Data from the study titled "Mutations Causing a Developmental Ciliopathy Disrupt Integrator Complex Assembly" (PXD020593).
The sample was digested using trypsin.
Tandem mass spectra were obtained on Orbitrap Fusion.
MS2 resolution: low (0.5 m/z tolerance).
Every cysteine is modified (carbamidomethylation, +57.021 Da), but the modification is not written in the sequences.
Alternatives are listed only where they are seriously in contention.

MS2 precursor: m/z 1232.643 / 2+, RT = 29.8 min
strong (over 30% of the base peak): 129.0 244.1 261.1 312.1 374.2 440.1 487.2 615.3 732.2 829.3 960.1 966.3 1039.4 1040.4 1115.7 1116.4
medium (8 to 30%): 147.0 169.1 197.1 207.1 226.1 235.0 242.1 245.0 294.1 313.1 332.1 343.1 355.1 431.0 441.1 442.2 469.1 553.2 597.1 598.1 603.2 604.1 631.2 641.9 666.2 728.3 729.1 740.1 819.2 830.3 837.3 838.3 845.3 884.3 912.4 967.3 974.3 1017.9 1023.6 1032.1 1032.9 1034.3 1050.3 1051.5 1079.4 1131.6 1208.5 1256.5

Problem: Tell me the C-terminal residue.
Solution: K, lysine.

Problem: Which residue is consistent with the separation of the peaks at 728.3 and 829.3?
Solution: They sit 101.0 apart, and that matches threonine (T) (residue mass 101.0).

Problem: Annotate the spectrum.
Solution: 147.0 [y1], 261.1 [y2], 374.2 [y3], 487.2 [y4], 615.3 [y5], 728.3 [y6], 829.3 [y7], 1039.4 [y9], 1256.5 [y11], 960.1 [y16^2], 1115.7 [y19^2], 235.0 [b2], 332.1 [b3], 837.3 [b7], 966.3 [b8], 1079.4 [b9], 1208.5 [b10], 129.0 [y1-H2O], 244.1 [y2-NH3], 469.1 [y4-H2O], 207.1 [a2], 1051.5 [a9], 830.3 [y7 13C], 967.3 [b8 13C]

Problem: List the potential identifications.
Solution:
1) SFPVDKYEIEGCPLTLQILNK | almost certain, 99%

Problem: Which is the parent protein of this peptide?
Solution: Integrator complex subunit 6 (IntS6, Q9W485, Drosophila melanogaster), residues 340 to 360.

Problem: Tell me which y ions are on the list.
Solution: y1, y2, y3, y4, y5, y6, y7, y9, y11, y16 and y19.